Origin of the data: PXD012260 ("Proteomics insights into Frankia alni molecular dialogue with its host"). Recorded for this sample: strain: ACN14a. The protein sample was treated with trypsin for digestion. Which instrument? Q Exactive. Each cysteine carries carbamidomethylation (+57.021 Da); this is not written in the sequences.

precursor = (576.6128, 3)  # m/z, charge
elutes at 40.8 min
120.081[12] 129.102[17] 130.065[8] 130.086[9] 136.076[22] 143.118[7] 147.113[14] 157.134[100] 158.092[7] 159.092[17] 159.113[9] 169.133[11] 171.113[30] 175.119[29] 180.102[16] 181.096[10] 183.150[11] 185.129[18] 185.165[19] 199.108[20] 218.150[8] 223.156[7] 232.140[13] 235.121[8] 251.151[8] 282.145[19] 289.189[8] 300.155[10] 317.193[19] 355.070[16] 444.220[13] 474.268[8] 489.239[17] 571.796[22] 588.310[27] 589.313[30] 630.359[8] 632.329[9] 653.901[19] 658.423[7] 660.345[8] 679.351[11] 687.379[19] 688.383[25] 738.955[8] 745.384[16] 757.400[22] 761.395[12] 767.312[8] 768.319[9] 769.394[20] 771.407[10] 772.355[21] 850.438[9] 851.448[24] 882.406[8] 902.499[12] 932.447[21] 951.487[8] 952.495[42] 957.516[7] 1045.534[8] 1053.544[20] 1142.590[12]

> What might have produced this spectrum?
AIGDDNPLYHDVEAAK
How sure: 0.99
Alternative assignments: -

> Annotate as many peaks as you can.
- y1 +K, 147.113
- y2 +A, 218.150
- y3 +A, 289.189
- y6 +DVE, 632.329
- y7 +H, 769.394
- y8 +Y, 932.447
- y9 +L, 1045.534
- y10 +P, 1142.590
- y10++, 571.796
- y14++, 772.355
- b2 +AI, 185.129
- y1-H2O, 129.102
- y1-NH3, 130.086
- a2, 157.134
- internal VEA-H2O, 282.145
- internal VEA, 300.155
- immonium Y, 136.076

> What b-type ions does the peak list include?
b2.